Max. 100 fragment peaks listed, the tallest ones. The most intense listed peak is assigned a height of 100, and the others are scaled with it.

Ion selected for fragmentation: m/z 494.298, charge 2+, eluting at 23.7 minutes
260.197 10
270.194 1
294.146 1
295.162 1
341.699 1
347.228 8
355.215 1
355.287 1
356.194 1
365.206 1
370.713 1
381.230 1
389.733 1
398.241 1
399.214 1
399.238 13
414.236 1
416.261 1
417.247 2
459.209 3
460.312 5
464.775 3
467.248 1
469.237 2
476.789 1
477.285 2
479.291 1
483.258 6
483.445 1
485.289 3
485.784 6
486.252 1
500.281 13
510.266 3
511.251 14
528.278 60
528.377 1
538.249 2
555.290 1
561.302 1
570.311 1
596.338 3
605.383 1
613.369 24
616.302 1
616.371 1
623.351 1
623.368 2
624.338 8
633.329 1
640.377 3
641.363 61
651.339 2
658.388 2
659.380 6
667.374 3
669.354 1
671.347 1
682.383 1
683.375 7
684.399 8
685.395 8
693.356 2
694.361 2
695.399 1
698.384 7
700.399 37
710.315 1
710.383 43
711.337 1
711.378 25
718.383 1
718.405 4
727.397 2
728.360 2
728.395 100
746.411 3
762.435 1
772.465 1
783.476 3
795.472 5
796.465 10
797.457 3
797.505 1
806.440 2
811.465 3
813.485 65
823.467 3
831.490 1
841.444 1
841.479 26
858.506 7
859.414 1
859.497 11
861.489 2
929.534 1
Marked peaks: 260.197 (y2 +LK), 347.228 (y3 +S), 460.312 (y4 +L), 718.405 (y6 +EE), 831.490 (y7 +I), 270.194 (b2 +RI), 399.238 (b3 +E), 528.278 (b4 +E), 641.363 (b5 +L), 728.395 (b6 +S), 841.479 (b7 +L), 700.399 (y6-H2O), 813.485 (y7-H2O), 381.230 (b3-H2O), 510.266 (b4-H2O), 511.251 (b4-NH3), 623.351 (b5-H2O), 624.338 (b5-NH3), 710.383 (b6-H2O), 711.378 (b6-NH3), 356.194 (b6-NH3++), 823.467 (b7-H2O), 500.281 (a4), 613.369 (a5), 485.289 (precursor-H2O++), 485.784 (precursor-NH3++), 459.209 (int(EELS))
ID: RIEELSLK
Conf.: 0.99
Other possibilities: -
Modified residues: none
Molecular formula: C43H78N12O14
Matched intensity: 76%
Backbone bonds with an ion: 7 of 7
Precursor neutral mass: 986.581 Da
Order not shown by the fragments: none

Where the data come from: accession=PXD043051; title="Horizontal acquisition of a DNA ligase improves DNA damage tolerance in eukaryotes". Biological source: Adineta vaga. Sample details: material: whole animal soluble protein extract. Protein digestion was performed with trypsin. Instrument for these spectra: timsTOF Pro.